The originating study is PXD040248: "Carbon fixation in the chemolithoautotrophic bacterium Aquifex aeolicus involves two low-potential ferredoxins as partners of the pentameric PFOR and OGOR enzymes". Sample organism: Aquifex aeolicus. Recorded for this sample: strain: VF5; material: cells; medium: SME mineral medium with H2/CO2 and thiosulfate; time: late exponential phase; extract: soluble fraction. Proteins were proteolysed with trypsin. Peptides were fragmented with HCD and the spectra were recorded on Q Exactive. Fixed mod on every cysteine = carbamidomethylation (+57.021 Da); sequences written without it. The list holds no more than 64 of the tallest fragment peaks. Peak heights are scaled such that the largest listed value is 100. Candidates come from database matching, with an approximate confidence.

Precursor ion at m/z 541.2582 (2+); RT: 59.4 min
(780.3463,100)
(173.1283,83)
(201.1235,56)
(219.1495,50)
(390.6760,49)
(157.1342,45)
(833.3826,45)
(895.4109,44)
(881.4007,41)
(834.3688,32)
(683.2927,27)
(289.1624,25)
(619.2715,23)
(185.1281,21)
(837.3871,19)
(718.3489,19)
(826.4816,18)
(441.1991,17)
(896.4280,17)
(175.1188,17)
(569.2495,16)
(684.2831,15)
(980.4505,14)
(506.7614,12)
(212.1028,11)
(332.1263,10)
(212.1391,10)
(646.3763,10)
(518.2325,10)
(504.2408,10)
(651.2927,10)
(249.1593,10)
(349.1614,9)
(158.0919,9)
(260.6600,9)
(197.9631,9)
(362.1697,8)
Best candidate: SITPNFCSR
ID confidence: 0.99
Elemental formula: C45H72N14O15S | Monoisotopic mass: 1080.5022 Da | Mass error: -0.4 ppm | Bond coverage: 5 of 8 | Source protein: Glycogen phosphorylase (glgP, O66932) | Organism: Aquifex aeolicus | Observed mass: 1080.502 Da | Order not shown by the fragments: S1-I2, F6-S8
Fragment assignments:
175.1188 y1
569.2495 y4
683.2927 y5
780.3463 y6
390.6760 y6 2+
881.4007 y7
441.1991 y7 2+
201.1235 b2
158.0919 y1-NH3
173.1283 a2
212.1028 PN internal